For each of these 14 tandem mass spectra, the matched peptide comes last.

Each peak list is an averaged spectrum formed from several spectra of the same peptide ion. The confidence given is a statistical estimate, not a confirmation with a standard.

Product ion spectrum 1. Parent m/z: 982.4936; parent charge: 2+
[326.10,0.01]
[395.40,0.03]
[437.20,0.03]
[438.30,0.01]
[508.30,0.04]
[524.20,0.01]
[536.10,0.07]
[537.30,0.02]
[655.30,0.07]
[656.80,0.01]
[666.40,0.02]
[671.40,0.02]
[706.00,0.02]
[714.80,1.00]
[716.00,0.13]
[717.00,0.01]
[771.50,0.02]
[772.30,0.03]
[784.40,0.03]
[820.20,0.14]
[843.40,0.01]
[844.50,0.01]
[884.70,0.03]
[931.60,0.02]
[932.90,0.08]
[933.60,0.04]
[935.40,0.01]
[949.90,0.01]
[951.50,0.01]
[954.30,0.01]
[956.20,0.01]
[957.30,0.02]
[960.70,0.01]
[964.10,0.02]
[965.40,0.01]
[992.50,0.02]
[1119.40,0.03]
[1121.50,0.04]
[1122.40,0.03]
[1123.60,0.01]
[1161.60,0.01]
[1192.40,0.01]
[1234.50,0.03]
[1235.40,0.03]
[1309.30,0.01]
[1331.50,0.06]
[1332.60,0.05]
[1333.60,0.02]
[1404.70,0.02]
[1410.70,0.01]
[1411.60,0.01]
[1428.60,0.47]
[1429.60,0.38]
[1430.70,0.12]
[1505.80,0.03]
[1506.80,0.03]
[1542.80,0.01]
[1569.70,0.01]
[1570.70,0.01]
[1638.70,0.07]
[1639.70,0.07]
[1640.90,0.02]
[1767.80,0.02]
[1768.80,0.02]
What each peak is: 772.30 [y6]; 1121.50 [y9]; 1234.50 [y10]; 1331.50 [y11]; 1428.60 [y12]; 714.80 [y12 2+]; 771.50 [y13 2+]; 1638.70 [y14]; 820.20 [y14 2+]; 884.70 [y15 2+]; 932.90 [y16 2+]; 536.10 [b5]; 706.00 [y12-H2O 2+]; 508.30 [a5]; 1122.40 [y9 isotope]; 1235.40 [y10 isotope]; 1332.60 [y11 isotope]; 1429.60 [y12 isotope]; 1639.70 [y14 isotope]
Assignment: VPEPLPPLEGYTFEGYR
Probability correct: 99%
Lower-ranked matches: none
Matched intensity: 72%
Bond coverage: 9 of 16

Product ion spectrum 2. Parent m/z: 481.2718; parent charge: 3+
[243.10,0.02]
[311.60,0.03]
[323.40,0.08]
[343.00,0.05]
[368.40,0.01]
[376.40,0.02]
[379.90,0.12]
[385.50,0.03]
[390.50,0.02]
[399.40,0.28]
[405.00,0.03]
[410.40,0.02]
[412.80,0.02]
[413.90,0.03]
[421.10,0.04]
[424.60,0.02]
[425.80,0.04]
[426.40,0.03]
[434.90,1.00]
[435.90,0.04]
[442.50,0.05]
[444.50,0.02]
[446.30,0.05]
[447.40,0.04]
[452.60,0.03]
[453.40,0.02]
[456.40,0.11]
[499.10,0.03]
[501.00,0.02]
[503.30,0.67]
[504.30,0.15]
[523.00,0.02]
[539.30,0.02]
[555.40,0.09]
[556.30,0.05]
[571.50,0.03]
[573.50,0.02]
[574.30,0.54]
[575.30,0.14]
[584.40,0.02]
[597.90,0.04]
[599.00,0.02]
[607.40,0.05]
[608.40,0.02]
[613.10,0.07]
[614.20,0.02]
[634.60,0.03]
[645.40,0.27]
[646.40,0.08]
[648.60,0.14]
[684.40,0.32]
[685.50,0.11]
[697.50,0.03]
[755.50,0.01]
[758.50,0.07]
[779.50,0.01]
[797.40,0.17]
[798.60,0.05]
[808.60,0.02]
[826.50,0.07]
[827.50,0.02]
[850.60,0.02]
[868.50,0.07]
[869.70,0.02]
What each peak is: 446.30 [y4]; 503.30 [y5]; 574.30 [y6]; 645.40 [y7]; 323.40 [y7 2+]; 758.50 [y8]; 379.90 [y8 2+]; 501.00 [y10 2+]; 555.40 [b5]; 684.40 [b6]; 797.40 [b7]; 399.40 [b7 2+]; 868.50 [b8]; 434.90 [b8 2+]; 648.60 [b13 2+]; 504.30 [y5 isotope]; 575.30 [y6 isotope]; 646.40 [y7 isotope]; 685.50 [b6 isotope]; 798.60 [b7 isotope]
Assignment: RGLDIELAAGDLAK
Probability correct: 99%
Lower-ranked matches: none
Matched intensity: 76%
Bond coverage: 8 of 13

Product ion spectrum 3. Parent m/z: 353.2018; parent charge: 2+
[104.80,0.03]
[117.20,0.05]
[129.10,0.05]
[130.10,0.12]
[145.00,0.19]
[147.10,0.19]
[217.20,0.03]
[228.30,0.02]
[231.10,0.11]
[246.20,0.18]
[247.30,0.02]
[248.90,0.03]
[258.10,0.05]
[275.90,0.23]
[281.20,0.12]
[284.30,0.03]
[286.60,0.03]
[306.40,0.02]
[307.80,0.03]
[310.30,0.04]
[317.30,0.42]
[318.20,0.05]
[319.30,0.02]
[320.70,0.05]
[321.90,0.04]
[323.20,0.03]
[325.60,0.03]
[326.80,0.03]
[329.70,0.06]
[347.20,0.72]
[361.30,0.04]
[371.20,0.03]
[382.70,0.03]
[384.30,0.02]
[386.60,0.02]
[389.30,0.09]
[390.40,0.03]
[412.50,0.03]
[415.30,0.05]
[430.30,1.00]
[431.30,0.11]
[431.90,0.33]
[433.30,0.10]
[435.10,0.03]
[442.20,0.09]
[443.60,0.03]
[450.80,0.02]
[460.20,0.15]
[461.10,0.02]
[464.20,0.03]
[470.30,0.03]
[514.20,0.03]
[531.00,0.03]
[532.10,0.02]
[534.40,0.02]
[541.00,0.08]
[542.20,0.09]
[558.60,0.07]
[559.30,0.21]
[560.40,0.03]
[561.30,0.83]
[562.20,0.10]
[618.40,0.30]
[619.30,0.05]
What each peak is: 147.10 [y1]; 246.20 [y2]; 317.30 [y3]; 430.30 [y4]; 561.30 [y5]; 281.20 [y5 2+]; 618.40 [y6]; 145.00 [b2]; 389.30 [b4]; 460.20 [b5]; 559.30 [b6]; 129.10 [y1-H2O]; 130.10 [y1-NH3]; 258.10 [b3-H2O]; 371.20 [b4-H2O]; 442.20 [b5-H2O]; 390.40 [b4 isotope]; 431.30 [y4 isotope]; 461.10 [b5 isotope]; 560.40 [b6 isotope]; 562.20 [y5 isotope]; 619.30 [y6 isotope]
Assignment: SGMLAVK
Probability correct: 99%
Lower-ranked matches: none
Matched intensity: 61%
Bond coverage: 6 of 6

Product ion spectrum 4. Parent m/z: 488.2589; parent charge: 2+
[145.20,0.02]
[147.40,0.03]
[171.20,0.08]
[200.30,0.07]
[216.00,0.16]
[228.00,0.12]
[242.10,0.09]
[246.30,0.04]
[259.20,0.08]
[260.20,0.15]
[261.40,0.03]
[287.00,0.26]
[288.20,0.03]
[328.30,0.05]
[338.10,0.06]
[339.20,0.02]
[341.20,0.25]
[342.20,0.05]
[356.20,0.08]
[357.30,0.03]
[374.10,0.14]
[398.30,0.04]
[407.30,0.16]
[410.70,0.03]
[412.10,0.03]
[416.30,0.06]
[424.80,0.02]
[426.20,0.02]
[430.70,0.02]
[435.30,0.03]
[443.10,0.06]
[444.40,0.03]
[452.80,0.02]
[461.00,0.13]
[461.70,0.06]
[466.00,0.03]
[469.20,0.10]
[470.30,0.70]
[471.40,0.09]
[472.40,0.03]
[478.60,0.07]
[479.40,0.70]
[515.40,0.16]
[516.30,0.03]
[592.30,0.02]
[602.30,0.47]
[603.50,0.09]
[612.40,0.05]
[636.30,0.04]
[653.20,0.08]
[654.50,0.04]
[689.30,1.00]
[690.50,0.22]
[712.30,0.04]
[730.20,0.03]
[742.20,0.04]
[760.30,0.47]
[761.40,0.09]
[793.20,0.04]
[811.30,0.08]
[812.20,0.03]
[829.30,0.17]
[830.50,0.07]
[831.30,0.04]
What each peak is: 515.40 [y5]; 602.30 [y6]; 689.30 [y7]; 760.30 [y8]; 216.00 [b3]; 287.00 [b4]; 374.10 [b5]; 461.00 [b6]; 730.20 [b9]; 829.30 [b10]; 228.00 [y2-H2O]; 407.30 [y9-H2O 2+]; 443.10 [b6-H2O]; 712.30 [b9-H2O]; 811.30 [b10-H2O]; 479.40 [precursor-H2O 2+]; 516.30 [y5 isotope]; 761.40 [y8 isotope]; 812.20 [b10-H2O isotope]
Assignment: SGAASSPTAVK
Probability correct: 99%
Lower-ranked matches: none
Matched intensity: 57%
Bond coverage: 6 of 10

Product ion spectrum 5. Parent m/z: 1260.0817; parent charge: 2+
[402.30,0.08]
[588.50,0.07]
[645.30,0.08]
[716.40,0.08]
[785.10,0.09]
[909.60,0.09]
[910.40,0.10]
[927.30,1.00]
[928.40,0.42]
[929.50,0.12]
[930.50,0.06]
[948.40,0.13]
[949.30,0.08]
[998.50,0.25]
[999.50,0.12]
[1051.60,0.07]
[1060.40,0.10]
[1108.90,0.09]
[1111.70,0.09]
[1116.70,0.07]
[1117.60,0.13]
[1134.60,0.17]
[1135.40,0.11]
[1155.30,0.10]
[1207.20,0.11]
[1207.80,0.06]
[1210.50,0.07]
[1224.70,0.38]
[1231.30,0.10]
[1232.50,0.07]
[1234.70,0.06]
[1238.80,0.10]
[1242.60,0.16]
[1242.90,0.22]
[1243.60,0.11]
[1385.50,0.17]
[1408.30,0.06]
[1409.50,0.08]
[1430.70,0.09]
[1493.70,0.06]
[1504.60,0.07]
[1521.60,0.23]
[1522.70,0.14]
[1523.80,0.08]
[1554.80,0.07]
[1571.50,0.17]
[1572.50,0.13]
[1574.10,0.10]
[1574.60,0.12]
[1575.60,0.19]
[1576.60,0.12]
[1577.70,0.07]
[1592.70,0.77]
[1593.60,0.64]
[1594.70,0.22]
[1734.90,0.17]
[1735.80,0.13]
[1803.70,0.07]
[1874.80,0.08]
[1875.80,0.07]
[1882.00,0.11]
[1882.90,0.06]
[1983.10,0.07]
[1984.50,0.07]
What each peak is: 402.30 [y4]; 588.50 [y6]; 645.30 [y7]; 716.40 [y8]; 927.30 [y10]; 998.50 [y11]; 1111.70 [y12]; 1385.50 [y14]; 1571.50 [y15]; 1734.90 [y16]; 1882.00 [y17]; 1983.10 [y18]; 1060.40 [y19 2+]; 1210.50 [y21 2+]; 948.40 [b7]; 1134.60 [b8]; 1521.60 [b11]; 1592.70 [b12]; 1803.70 [b14]; 1874.80 [b15]; 910.40 [y10-NH3]; 1554.80 [y15-NH3]; 1051.60 [y19-H2O 2+]; 1116.70 [b8-H2O]; 1504.60 [b11-NH3]; 1574.60 [b12-H2O]; 1575.60 [b12-NH3]; 1493.70 [a11]; 1117.60 [b8-NH3 or y20 2+]; 928.40 [y10 isotope]; 949.30 [b7 isotope]; 999.50 [y11 isotope]; 1135.40 [b8 isotope]; 1522.70 [b11 isotope]; 1572.50 [y15 isotope]; 1576.60 [b12-NH3 isotope]; 1593.60 [b12 isotope]; 1735.80 [y16 isotope]; 1875.80 [b15 isotope]; 1882.90 [y17 isotope]
Assignment: VWNHTFYWNC[+57.0215]LAPNAGGEPTGK
Probability correct: 99%
Lower-ranked matches: none
Matched intensity: 72%
Bond coverage: 14 of 21

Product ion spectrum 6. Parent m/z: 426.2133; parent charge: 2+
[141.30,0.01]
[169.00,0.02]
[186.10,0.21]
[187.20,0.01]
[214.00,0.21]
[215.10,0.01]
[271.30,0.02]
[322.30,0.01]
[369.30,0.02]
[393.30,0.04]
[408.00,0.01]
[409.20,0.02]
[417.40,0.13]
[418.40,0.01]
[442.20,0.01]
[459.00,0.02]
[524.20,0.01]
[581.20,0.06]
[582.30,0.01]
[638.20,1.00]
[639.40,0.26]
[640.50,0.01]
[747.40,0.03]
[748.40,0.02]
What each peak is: 393.30 [y3]; 581.20 [y5]; 638.20 [y6]; 214.00 [b2]; 186.10 [a2]; 417.40 [precursor-H2O 2+]; 582.30 [y5 isotope]
Assignment: NVGGMAFR
Probability correct: 99%
Lower-ranked matches: none
Matched intensity: 76%
Bond coverage: 3 of 7

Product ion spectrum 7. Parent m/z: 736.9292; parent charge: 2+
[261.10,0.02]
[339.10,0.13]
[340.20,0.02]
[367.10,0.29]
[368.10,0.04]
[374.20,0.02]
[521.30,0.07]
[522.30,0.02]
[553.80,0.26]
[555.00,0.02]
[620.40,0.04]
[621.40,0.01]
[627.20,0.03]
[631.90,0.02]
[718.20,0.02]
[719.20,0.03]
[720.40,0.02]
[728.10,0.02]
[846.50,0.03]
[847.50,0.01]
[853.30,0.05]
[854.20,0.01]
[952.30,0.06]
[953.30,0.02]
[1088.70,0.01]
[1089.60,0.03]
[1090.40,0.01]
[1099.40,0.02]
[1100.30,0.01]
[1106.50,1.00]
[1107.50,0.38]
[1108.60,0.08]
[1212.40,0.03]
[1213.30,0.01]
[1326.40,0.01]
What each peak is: 261.10 [y2]; 374.20 [y3]; 521.30 [y4]; 620.40 [y5]; 846.50 [y7]; 1106.50 [y9]; 553.80 [y9 2+]; 367.10 [b4]; 627.20 [b6]; 853.30 [b8]; 952.30 [b9]; 1099.40 [b10]; 1212.40 [b11]; 1089.60 [y9-NH3]; 339.10 [a4]; 368.10 [b4 isotope]; 522.30 [y4 isotope]; 621.40 [y5 isotope]; 847.50 [y7 isotope]; 854.20 [b8 isotope]; 953.30 [b9 isotope]; 1090.40 [y9-NH3 isotope]; 1100.30 [b10 isotope]; 1107.50 [y9 isotope]; 1213.30 [b11 isotope]
Assignment: Q[-17.0265]VGVPYIIVFLNK
Probability correct: 99%
Lower-ranked matches: none
Matched intensity: 91%
Bond coverage: 6 of 12

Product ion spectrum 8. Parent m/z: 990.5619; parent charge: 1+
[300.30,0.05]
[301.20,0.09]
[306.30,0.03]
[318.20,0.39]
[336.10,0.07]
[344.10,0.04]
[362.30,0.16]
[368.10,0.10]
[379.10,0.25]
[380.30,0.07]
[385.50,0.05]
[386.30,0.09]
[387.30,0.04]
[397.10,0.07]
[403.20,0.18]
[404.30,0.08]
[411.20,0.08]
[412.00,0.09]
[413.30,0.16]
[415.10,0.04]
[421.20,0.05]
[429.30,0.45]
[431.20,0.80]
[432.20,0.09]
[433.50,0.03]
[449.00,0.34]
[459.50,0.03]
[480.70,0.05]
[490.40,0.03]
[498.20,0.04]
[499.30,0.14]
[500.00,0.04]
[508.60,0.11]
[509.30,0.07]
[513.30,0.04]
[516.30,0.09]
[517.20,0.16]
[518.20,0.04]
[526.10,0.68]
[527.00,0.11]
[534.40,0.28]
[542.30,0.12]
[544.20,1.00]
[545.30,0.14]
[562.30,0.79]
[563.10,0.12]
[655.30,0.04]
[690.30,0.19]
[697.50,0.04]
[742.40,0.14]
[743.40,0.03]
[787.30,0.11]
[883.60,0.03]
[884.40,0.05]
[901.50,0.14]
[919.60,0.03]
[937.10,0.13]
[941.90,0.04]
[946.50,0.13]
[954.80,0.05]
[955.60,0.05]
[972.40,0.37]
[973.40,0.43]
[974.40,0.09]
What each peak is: 301.20 [y3]; 429.30 [y4]; 542.30 [y5]; 742.40 [y7]; 562.30 [b5]; 690.30 [b6]; 787.30 [b7]; 901.50 [b8]; 318.20 [b3-H2O]; 431.20 [b4-H2O]; 544.20 [b5-H2O]; 534.40 [a5]; 972.40 [precursor-H2O]; 432.20 [b4-H2O isotope]; 545.30 [b5-H2O isotope]; 743.40 [y7 isotope]
Assignment: TFSIIKPNA
Probability correct: 99%
Lower-ranked matches: none
Matched intensity: 51%
Bond coverage: 6 of 8

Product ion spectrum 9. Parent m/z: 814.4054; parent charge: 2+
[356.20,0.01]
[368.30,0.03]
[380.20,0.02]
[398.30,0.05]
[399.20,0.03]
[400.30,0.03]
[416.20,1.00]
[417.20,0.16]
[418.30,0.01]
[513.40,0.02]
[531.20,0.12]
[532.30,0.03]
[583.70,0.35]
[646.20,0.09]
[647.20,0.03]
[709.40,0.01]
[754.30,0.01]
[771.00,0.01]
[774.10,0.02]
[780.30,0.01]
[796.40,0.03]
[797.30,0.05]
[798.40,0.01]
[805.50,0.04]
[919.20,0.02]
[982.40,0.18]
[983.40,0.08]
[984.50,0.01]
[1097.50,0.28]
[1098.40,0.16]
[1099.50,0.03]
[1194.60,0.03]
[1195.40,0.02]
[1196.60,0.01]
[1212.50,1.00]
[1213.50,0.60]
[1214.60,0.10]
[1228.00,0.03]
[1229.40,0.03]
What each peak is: 416.20 [y4]; 531.20 [y5]; 646.20 [y6]; 709.40 [b7]; 982.40 [b10]; 1097.50 [b11]; 1212.50 [b12]; 398.30 [y4-H2O]; 1194.60 [b12-H2O]; 805.50 [precursor-H2O 2+]; 417.20 [y4 isotope]; 532.30 [y5 isotope]; 647.20 [y6 isotope]; 983.40 [b10 isotope]; 1098.40 [b11 isotope]; 1195.40 [b12-H2O isotope]; 1213.50 [b12 isotope]
Assignment: SGVRPLVASDDDPSGR
Probability correct: 90%
Lower-ranked matches: none
Matched intensity: 81%
Bond coverage: 4 of 15

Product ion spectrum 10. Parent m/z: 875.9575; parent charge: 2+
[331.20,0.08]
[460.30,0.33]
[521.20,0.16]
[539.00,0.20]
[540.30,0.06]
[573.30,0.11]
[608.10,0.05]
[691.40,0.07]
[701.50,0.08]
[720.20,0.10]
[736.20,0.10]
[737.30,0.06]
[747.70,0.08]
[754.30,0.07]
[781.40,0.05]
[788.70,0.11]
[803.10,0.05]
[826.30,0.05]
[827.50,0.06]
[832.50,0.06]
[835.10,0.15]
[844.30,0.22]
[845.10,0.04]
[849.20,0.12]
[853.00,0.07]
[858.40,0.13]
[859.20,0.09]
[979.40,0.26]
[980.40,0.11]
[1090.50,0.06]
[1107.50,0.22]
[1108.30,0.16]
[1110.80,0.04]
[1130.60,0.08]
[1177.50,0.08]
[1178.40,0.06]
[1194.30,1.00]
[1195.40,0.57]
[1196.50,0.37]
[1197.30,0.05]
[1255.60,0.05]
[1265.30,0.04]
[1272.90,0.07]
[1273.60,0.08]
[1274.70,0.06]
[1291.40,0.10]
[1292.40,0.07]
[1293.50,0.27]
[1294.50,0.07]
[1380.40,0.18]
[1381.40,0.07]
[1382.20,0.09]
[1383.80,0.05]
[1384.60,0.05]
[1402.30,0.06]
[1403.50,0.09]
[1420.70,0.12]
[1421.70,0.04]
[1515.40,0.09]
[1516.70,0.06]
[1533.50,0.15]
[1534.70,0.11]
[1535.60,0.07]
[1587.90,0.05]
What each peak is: 331.20 [y3]; 460.30 [y4]; 573.30 [y5]; 832.50 [y7]; 979.40 [y8]; 1107.50 [y9]; 1194.30 [y10]; 1293.50 [y11]; 1380.40 [y12]; 826.30 [y15 2+]; 1291.40 [b12]; 1420.70 [b13]; 1533.50 [b14]; 1090.50 [y9-NH3]; 1177.50 [y10-NH3]; 754.30 [b8-H2O]; 1273.60 [b12-H2O]; 1403.50 [b13-NH3]; 1516.70 [b14-NH3]; 980.40 [y8 isotope]; 1108.30 [y9 isotope]; 1195.40 [y10 isotope]; 1274.70 [b12-H2O isotope]; 1292.40 [b12 isotope]; 1294.50 [y11 isotope]; 1381.40 [y12 isotope]; 1421.70 [b13 isotope]; 1534.70 [b14 isotope]
Assignment: VGTLSVSQM[+15.9949]QMIEIAK
Probability correct: 90%
Lower-ranked matches: VGTLSVSQMQM[+15.9949]IEIAK (5%)
Matched intensity: 59%
Bond coverage: 11 of 15

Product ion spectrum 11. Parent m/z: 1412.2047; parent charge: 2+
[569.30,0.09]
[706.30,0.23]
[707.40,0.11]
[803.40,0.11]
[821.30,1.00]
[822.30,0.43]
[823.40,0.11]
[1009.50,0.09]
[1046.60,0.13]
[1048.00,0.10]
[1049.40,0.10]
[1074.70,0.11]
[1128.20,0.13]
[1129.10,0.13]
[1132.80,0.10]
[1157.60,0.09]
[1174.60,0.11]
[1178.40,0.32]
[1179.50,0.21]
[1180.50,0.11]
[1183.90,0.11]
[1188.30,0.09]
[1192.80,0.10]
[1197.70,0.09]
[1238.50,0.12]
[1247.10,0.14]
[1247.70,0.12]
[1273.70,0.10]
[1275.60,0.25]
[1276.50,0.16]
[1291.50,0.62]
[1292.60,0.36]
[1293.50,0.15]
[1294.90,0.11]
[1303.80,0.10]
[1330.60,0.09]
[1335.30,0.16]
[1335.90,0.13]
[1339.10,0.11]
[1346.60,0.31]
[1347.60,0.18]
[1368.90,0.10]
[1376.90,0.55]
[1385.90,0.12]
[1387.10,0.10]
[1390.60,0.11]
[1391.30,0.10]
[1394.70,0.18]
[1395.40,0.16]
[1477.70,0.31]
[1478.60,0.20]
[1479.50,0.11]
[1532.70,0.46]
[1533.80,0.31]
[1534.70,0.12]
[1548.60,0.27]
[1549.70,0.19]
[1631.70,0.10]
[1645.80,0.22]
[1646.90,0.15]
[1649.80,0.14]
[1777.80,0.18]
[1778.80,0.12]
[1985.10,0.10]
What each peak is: 1046.60 [y10]; 1174.60 [y11]; 1275.60 [y12]; 1346.60 [y13]; 1532.70 [y14]; 1645.80 [y15]; 1128.20 [y20 2+]; 1192.80 [y21 2+]; 1335.30 [y23 2+]; 569.30 [b5]; 706.30 [b6]; 821.30 [b7]; 1049.40 [b9]; 1178.40 [b10]; 1291.50 [b11]; 1477.70 [b12]; 1548.60 [b13]; 1649.80 [b14]; 1777.80 [b15]; 1197.70 [b21 2+]; 1247.10 [b22 2+]; 1339.10 [b24 2+]; 1157.60 [y11-NH3]; 803.40 [b7-H2O]; 1631.70 [b14-H2O]; 707.40 [b6 isotope]; 822.30 [b7 isotope]; 1179.50 [b10 isotope]; 1276.50 [y12 isotope]; 1292.60 [b11 isotope]; 1347.60 [y13 isotope]; 1478.60 [b12 isotope]; 1533.80 [y14 isotope]; 1549.70 [b13 isotope]; 1646.90 [y15 isotope]; 1778.80 [b15 isotope]
Assignment: PGWVEHDPMEIWATQSSTLVEVLAK
Probability correct: 99%
Lower-ranked matches: none
Matched intensity: 69%
Bond coverage: 15 of 24

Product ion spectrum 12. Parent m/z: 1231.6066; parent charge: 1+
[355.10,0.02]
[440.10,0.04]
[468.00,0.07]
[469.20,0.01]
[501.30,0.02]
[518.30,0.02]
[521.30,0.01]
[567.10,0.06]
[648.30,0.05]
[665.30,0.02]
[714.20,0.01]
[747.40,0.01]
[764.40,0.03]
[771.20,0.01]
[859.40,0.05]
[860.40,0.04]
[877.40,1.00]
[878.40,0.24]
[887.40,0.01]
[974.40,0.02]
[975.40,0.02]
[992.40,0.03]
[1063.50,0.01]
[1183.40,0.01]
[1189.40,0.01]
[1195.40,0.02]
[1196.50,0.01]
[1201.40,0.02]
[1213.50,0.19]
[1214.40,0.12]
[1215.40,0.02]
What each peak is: 665.30 [y6]; 764.40 [y7]; 877.40 [y8]; 992.40 [y9]; 1213.50 [precursor-H2O]; 878.40 [y8 isotope]
Assignment: Q[-17.0265]GADIVFGSAQR
Probability correct: 99%
Lower-ranked matches: none
Matched intensity: 68%
Bond coverage: 4 of 11

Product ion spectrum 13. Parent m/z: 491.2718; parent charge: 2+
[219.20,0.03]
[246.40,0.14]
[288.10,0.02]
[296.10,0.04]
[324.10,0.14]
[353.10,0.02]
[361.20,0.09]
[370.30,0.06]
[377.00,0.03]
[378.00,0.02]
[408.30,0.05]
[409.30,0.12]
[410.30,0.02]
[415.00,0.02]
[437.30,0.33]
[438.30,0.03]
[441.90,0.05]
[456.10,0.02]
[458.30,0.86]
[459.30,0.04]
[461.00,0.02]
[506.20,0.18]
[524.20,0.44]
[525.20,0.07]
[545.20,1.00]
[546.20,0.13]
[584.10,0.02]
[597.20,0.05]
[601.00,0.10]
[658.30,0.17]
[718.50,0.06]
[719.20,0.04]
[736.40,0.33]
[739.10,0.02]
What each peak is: 246.40 [y2]; 361.20 [y3]; 458.30 [y4]; 545.20 [y5]; 658.30 [y6]; 324.10 [b3]; 437.30 [b4]; 524.20 [b5]; 736.40 [b7]; 506.20 [b5-H2O]; 718.50 [b7-H2O]; 296.10 [a3]; 409.30 [a4]; 438.30 [b4 isotope]; 459.30 [y4 isotope]; 525.20 [b5 isotope]; 546.20 [y5 isotope]
Assignment: Q[-17.0265]LVLSPDAR
Probability correct: 99%
Lower-ranked matches: none
Matched intensity: 88%
Bond coverage: 5 of 8

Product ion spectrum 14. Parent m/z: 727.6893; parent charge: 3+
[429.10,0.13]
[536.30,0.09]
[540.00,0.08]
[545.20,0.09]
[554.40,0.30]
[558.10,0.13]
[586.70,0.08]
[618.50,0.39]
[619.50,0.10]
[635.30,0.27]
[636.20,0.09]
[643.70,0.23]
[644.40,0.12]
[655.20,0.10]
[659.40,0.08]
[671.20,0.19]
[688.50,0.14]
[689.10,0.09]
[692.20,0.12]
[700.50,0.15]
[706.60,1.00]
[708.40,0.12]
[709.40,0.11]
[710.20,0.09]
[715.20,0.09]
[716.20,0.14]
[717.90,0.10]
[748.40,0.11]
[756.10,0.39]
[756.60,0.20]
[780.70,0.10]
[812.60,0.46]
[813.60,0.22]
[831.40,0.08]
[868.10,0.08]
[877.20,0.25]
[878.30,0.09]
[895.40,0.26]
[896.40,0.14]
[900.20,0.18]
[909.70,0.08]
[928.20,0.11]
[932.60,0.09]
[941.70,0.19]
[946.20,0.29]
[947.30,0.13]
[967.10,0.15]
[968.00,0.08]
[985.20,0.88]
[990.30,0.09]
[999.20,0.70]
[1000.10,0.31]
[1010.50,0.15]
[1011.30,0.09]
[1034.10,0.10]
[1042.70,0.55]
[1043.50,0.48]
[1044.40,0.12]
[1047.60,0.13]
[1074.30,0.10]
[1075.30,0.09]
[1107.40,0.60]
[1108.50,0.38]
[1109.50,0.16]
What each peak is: 536.30 [y5]; 635.30 [y6]; 748.40 [y7]; 895.40 [y8]; 1010.50 [y9]; 1107.40 [y10]; 554.40 [y10 2+]; 618.50 [y11 2+]; 756.10 [y14 2+]; 812.60 [y15 2+]; 941.70 [y17 2+]; 999.20 [y18 2+]; 1042.70 [y19 2+]; 429.10 [b4]; 558.10 [b5]; 671.20 [b6]; 946.20 [b9]; 1074.30 [b10]; 643.70 [b12 2+]; 636.20 [y6 isotope]; 896.40 [y8 isotope]; 947.30 [b9 isotope]; 1108.50 [y10 isotope]
Assignment: PSDEELAGFKPDFIVM[+15.9949]NGAK
Probability correct: 99%
Lower-ranked matches: none
Matched intensity: 47%
Bond coverage: 13 of 19

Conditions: The analysed material came from Escherichia coli. Fragmentation by CID. Expect fragment mass errors of up to 0.5 m/z.